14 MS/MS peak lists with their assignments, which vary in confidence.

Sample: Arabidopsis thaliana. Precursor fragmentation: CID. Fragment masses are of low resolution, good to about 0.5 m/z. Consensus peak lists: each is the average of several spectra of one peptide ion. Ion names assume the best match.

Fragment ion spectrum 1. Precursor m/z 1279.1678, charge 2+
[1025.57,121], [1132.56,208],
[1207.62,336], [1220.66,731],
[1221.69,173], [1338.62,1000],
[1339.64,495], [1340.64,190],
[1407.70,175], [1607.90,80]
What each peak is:
- 1025.57: y(7)
- 1132.56: b(8)-H2O
- 1207.62: b(9)
- 1338.62: b(10)
- 1339.64: b(10) M+1
- 1407.70: y(11)
- 1607.90: y(13)
Potential peptides:
- [+304.2054]-MSDLAQSLGMPPGLSEGMK[+304.2054] (good)

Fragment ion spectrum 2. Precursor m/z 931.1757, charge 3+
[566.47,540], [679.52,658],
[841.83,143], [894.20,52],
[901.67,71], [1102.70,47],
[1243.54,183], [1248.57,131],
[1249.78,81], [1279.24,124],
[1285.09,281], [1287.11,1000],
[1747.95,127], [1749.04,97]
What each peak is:
- 566.47: y(2)
- 679.52: y(3)
- 1102.70: b(8)-H2O
- 1248.57: b(9)
- 1747.95: b(13)
- 1749.04: b(13) M+1
Potential peptides:
- [+304.2054]-FSLPADNAQSWLLTTYLDK[+304.2054] (tentative)

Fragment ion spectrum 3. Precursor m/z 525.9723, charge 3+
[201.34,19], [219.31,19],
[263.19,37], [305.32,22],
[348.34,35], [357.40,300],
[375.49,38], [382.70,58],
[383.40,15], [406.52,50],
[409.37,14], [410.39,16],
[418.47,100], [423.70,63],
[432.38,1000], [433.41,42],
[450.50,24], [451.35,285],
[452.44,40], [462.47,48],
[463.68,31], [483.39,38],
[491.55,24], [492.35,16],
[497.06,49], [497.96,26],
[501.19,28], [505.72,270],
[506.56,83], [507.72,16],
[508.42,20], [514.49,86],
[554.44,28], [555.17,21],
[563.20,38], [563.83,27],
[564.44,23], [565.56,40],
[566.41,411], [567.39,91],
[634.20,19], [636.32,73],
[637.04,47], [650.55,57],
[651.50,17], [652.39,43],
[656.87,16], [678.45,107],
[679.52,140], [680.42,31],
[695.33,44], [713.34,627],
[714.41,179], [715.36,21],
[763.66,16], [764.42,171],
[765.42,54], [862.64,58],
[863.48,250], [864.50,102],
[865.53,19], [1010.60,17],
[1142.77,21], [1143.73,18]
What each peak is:
- 357.40: y(3) 2+
- 382.70: b(4) 2+
- 432.38: b(5) 2+
- 451.35: y(1)
- 452.44: y(1) M+1
- 505.72: b(6) 2+
- 554.44: b(7)-H2O 2+
- 566.41: y(2)
- 567.39: y(2) M+1
- 650.55: b(3)
- 651.50: b(3) M+1
- 695.33: y(3)-H2O
- 713.34: y(3)
- 714.41: y(3) M+1
- 764.42: b(4)
- 765.42: b(4) M+1
- 863.48: b(5)
- 864.50: b(5) M+1
- 1010.60: b(6)
Potential peptides:
- [+304.2054]-TLMNVFDK[+304.2054] (firm)

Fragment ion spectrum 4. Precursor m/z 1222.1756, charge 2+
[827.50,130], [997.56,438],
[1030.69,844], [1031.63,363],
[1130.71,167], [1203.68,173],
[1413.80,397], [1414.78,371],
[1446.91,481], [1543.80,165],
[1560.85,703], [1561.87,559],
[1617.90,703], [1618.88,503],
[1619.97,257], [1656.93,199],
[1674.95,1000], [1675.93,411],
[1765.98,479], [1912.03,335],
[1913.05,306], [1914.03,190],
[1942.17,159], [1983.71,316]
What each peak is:
- 997.56: b(7)
- 1030.69: y(9)
- 1031.63: y(9) M+1
- 1413.80: b(11)
- 1414.78: b(11) M+1
- 1446.91: y(13)
- 1543.80: b(12)-NH3 or y(14)-NH3
- 1560.85: y(14)
- 1561.87: y(14) M+1
- 1617.90: y(15)
- 1618.88: y(15) M+1
- 1656.93: b(13)-NH3
- 1912.03: y(17)
- 1913.05: y(17) M+1
Potential peptides:
- [+304.2054]-GVAFFGNGPYVFLPGIQISR (good)

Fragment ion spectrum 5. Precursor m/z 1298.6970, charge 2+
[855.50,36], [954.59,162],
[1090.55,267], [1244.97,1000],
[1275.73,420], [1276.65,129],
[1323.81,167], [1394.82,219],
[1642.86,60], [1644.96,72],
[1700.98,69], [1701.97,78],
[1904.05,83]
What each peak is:
- 954.59: y(6)
- 1090.55: b(7)
- 1642.86: b(13)
- 1700.98: y(14)
- 1701.97: y(14) M+1
Potential peptides:
- [+304.2054]-DFEEAGHLAPTGLFLGGEK[+304.2054] (tentative)

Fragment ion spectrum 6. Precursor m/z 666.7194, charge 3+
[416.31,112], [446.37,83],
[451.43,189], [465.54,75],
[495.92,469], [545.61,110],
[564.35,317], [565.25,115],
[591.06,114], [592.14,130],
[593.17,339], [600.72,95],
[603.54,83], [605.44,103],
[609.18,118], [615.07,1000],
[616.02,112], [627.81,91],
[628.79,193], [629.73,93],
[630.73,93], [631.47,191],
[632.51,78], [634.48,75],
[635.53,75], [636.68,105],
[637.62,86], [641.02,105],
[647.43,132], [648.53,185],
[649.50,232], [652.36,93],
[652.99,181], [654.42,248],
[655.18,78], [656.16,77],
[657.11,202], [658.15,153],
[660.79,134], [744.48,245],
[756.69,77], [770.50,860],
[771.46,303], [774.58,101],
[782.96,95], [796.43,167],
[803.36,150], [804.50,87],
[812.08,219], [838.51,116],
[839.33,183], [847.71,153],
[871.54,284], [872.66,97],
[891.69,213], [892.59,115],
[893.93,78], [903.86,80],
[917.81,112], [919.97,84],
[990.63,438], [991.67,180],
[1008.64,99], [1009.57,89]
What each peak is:
- 416.31: y(3)
- 495.92: b(7) 2+ or y(9)-H2O 2+
- 564.35: b(8) 2+
- 615.07: b(9) 2+
- 627.81: y(11) 2+
- 631.47: b(4)
- 632.51: b(4) M+1
- 744.48: b(5)
- 770.50: y(7)
- 771.46: y(7) M+1
- 812.08: y(15) 2+
- 871.54: y(8)
- 872.66: y(8) M+1
- 891.69: b(6)
- 892.59: b(6) M+1
- 990.63: b(7)
- 991.67: b(7) M+1
- 1008.64: y(9)
Potential peptides:
- [+304.2054]-ALAALFVHTPAGELQR (firm)

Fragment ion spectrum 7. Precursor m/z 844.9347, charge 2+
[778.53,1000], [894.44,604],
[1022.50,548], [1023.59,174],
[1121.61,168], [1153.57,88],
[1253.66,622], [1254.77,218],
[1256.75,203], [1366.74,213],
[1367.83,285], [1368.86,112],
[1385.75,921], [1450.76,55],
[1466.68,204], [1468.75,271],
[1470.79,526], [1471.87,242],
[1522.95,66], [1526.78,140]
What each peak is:
- 778.53: b(4)
- 894.44: y(5)-NH3
- 1022.50: b(6)
- 1023.59: b(6) M+1
- 1121.61: y(7)-H2O
- 1253.66: y(8)
- 1254.77: y(8) M+1
Potential peptides:
- [+304.2054]-MNEVDEESK[+304.2054] (good)

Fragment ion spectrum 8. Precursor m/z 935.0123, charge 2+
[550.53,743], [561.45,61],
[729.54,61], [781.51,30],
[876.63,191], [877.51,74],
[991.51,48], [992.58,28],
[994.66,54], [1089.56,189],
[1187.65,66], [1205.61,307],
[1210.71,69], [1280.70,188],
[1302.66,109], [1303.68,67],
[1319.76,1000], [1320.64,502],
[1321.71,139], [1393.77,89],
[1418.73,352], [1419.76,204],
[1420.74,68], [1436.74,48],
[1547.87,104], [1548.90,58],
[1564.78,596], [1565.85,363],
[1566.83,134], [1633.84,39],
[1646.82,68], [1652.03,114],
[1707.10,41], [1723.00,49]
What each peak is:
- 550.53: y(2)
- 561.45: a(3)
- 729.54: b(5)-H2O
- 876.63: b(6)
- 877.51: b(6) M+1
- 1089.56: b(8)
- 1187.65: b(9)-NH3
- 1280.70: y(9)
- 1302.66: b(10)-NH3
- 1303.68: b(10)-NH3 M+1
- 1319.76: b(10)
- 1320.64: b(10) M+1
- 1393.77: y(10)
- 1418.73: b(11)
- 1419.76: b(11) M+1
Potential peptides:
- [+304.2054]-GNLASENVDDVK[+304.2054] (firm)

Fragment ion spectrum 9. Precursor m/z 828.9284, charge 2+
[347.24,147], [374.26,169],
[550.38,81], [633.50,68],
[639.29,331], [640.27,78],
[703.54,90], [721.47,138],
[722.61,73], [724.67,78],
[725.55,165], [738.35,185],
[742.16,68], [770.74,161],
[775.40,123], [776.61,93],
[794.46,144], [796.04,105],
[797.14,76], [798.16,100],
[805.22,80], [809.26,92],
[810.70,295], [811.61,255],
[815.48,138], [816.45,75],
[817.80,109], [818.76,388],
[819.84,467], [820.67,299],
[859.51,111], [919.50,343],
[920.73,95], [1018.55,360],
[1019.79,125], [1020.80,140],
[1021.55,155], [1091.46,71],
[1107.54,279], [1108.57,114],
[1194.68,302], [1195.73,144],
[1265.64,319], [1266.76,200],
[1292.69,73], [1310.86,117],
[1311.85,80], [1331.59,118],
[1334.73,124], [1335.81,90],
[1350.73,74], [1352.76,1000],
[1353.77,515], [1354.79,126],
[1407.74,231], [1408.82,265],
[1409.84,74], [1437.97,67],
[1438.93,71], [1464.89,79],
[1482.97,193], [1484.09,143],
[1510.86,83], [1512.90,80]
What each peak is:
- 347.24: y(3)
- 550.38: b(3)
- 633.50: y(12) 2+
- 639.29: y(5)
- 640.27: y(5) M+1
- 703.54: b(5)-H2O
- 721.47: b(5)
- 722.61: b(5) M+1
- 738.35: y(6)
- 819.84: parent-H2O 2+
- 919.50: b(7)
- 1018.55: b(8)
- 1107.54: y(10)
- 1108.57: y(10) M+1
- 1194.68: y(11)
- 1195.73: y(11) M+1
- 1265.64: y(12)
- 1266.76: y(12) M+1
- 1292.69: b(10)-H2O
- 1310.86: b(10)
- 1311.85: b(10) M+1
- 1350.73: b(11)-NH3
- 1464.89: b(12)-H2O
Potential peptides:
- [+304.2054]-SASGNVVVYEGDR (firm)

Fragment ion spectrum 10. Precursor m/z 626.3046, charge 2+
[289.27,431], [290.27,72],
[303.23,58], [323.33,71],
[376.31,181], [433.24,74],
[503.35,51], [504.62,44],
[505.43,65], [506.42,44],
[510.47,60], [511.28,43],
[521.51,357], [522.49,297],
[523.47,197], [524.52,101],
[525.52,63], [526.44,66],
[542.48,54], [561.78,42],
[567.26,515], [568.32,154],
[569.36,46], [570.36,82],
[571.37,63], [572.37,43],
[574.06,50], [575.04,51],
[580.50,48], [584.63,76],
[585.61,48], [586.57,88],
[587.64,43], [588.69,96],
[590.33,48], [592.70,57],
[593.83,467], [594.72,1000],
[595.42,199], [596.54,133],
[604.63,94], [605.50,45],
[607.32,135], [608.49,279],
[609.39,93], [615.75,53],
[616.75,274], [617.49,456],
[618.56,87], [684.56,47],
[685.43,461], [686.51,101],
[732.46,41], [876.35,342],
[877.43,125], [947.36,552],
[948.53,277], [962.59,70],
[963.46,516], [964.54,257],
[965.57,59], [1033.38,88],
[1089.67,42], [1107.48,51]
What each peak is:
- 289.27: y(3)
- 376.31: b(1)
- 433.24: b(2)
- 542.48: a(3)
- 567.26: y(5)
- 568.32: y(5) M+1
- 570.36: b(3)
- 617.49: parent-H2O 2+
- 685.43: b(4)
- 686.51: b(4) M+1
- 876.35: y(8)
- 877.43: y(8) M+1
- 963.46: b(6)
- 964.54: b(6) M+1
Potential peptides:
- [+304.2054]-AGHDYDGGR (good)

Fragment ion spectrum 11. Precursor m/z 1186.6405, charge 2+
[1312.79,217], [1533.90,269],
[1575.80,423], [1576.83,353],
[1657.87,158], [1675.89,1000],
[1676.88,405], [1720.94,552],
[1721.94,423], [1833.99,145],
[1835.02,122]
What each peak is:
- 1312.79: y(11)
- 1575.80: b(11)
- 1576.83: b(11) M+1
- 1657.87: b(12)-NH3
- 1720.94: y(15)
- 1721.94: y(15) M+1
- 1833.99: y(16)
- 1835.02: y(16) M+1
Potential peptides:
- [+304.2054]-SFIGMGYYNTHVPTVILR (tentative)

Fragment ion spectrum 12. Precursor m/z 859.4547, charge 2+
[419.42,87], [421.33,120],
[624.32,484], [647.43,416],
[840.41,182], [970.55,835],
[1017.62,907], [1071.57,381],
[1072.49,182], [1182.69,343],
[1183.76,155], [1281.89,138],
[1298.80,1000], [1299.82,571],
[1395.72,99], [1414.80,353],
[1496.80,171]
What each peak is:
- 647.43: b(3)
- 970.55: y(9)
- 1017.62: b(7)
- 1071.57: y(10)
- 1072.49: y(10) M+1
- 1298.80: y(12)
- 1299.82: y(12) M+1
Potential peptides:
- [+304.2054]-DVQTPGDILNADR (good)

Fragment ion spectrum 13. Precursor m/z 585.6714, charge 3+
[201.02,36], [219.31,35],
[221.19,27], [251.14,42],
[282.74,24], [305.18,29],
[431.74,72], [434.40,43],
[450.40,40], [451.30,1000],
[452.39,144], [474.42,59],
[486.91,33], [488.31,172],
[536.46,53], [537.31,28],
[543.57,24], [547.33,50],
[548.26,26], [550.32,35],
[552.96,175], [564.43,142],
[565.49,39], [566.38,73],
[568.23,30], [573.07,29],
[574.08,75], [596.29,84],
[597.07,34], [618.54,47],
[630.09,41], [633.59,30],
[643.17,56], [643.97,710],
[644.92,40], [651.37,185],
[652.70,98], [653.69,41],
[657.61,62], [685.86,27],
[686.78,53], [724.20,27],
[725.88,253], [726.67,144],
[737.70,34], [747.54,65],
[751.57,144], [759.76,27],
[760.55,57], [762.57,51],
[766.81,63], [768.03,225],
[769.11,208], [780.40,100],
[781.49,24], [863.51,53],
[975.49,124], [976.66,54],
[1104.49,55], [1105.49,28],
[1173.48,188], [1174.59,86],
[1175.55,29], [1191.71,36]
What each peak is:
- 282.74: y(2) 2+
- 431.74: b(5) 2+
- 451.30: y(1)
- 452.39: y(1) M+1
- 488.31: b(6) 2+
- 552.96: b(7) 2+
- 564.43: y(2)
- 565.49: y(2) M+1
- 643.97: b(9)-H2O 2+
- 651.37: y(3)
- 747.54: b(4)
- 780.40: y(4)
- 781.49: y(4) M+1
- 975.49: b(6)
- 976.66: b(6) M+1
- 1104.49: b(7)
- 1105.49: b(7) M+1
- 1173.48: b(8)-H2O
- 1174.59: b(8)-H2O M+1
Potential peptides:
- [+304.2054]-ELAEDIESLK[+304.2054] (firm)

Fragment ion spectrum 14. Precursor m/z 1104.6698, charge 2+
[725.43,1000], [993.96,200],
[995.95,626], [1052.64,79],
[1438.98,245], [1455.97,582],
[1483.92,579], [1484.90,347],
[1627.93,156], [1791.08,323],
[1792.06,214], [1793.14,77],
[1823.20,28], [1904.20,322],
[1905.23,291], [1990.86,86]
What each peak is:
- 725.43: y(7)
- 1438.98: y(11)-NH3
- 1455.97: y(11)
- 1483.92: b(8)
- 1484.90: b(8) M+1
- 1627.93: y(13)
- 1791.08: y(14)
- 1792.06: y(14) M+1
Potential peptides:
- [+304.2054]-IYGDQVAK[+304.2054]PGAIIVR (good)